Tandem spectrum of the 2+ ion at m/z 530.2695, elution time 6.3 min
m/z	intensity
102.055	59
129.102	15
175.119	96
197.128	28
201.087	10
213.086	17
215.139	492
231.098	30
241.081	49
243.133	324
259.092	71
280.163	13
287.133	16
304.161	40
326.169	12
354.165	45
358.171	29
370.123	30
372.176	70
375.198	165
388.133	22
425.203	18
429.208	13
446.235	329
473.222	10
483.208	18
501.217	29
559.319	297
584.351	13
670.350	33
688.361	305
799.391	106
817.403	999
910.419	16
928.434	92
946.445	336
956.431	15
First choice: LEEELAAER - almost certain, 99%
PTMs: none
Formula: C44H74N12O18
Mass error: +0.0 ppm
Backbone bonds with an ion: 8 of 8
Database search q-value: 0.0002
Residues whose order the peaks leave open: none
Annotated peaks:
E immonium: 102.055
y1: 175.119
internal AE: 201.087
a2: 215.139
internal EE-CO: 231.098
internal EE-H2O: 241.081
b2: 243.133
internal EE: 259.092
y5 2+: 280.163
y2-NH3: 287.133
y2: 304.161
b3-H2O: 354.165
y3-NH3: 358.171
internal EEE-H2O: 370.123
b3: 372.176
y3: 375.198
internal EEE: 388.133
y4-NH3: 429.208
y4: 446.235
a4: 473.222
b4-H2O: 483.208
b4: 501.217
y5: 559.319
y6-H2O: 670.350
y6: 688.361
y7-H2O: 799.391
y7: 817.403
y8-H2O: 928.434
y8: 946.445

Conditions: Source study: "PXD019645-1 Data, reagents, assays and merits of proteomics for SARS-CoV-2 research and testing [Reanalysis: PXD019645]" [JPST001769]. Proteolysis: trypsin. Acquisition instrument: Orbitrap Fusion Lumos.